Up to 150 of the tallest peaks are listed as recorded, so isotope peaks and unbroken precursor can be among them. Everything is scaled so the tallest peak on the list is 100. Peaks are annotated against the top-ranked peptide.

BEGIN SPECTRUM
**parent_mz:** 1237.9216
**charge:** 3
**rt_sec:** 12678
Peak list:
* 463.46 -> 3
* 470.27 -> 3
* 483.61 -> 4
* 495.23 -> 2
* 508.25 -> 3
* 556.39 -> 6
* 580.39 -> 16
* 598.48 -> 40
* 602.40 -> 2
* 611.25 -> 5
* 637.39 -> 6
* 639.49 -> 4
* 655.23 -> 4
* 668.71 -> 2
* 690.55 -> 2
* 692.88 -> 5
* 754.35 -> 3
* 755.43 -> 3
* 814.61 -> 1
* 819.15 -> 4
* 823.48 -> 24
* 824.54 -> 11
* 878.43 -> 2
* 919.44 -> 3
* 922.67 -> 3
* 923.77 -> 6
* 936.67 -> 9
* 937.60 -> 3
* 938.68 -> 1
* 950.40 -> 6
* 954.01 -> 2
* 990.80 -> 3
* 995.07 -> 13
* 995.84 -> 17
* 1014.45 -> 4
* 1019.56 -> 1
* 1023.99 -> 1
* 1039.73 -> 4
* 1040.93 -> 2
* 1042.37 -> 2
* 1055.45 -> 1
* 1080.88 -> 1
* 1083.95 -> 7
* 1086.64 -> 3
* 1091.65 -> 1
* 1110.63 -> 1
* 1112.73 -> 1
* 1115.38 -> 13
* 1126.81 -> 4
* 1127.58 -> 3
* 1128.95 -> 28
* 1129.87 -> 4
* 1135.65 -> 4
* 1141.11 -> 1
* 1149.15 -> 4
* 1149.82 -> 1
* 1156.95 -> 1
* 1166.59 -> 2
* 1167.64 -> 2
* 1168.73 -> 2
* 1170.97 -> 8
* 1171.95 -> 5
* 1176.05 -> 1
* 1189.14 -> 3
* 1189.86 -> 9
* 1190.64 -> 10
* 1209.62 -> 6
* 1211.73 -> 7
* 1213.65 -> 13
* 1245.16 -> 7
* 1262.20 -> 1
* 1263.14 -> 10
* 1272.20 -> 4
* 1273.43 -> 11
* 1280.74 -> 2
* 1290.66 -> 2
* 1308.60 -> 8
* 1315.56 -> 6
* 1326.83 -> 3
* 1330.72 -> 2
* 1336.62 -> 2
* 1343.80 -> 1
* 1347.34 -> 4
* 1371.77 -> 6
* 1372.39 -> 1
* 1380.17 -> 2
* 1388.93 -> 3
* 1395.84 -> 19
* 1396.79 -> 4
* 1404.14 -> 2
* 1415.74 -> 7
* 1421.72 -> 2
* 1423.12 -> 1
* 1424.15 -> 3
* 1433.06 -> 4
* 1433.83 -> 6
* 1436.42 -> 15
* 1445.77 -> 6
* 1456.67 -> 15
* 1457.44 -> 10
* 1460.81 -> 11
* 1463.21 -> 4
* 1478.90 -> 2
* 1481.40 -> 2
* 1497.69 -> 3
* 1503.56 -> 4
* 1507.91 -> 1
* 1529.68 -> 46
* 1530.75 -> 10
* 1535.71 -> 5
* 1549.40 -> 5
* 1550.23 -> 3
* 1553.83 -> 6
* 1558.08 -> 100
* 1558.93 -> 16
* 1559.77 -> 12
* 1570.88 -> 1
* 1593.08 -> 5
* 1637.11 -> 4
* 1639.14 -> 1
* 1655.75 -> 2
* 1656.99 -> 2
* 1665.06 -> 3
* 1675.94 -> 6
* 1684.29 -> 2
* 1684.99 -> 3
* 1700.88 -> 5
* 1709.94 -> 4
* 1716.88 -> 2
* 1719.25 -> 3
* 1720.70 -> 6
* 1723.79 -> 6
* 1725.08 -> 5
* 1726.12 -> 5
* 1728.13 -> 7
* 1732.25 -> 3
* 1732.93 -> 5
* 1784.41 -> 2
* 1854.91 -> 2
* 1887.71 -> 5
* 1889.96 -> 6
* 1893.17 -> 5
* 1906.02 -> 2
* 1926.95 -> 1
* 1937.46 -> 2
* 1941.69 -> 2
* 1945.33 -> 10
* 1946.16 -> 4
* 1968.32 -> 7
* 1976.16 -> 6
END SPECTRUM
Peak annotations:
- 580.39: b7-H2O+ or y5-H2O+
- 598.48: y5+
- 637.39: b8-H2O+
- 823.48: y7+
- 824.54: y7+ 13C
- 922.67: b11+
- 936.67: y8+
- 937.60: y8+ 13C
- 995.07: y18++
- 1128.95: y21++
- 1213.65: y23++
- 1347.34: y26++
- 1395.84: y27++
- 1436.42: b31-H2O++
- 1456.67: b17+
- 1529.68: y30++
- 1553.83: b18+
- 1558.08: y31++ or b33++
- 1723.79: b20+
Leading candidate: TGDAGPVGPP(ox)GPP(ox)GPP(ox)GPP(ox)GPPSAGFDFSFLPQPPQEK (very low)

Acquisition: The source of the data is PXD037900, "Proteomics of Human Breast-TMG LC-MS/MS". Enzyme used for proteolysis: trypsin. The spectra were recorded with CID fragmentation. Fragments were measured at unit resolution, so match them within 0.5 m/z.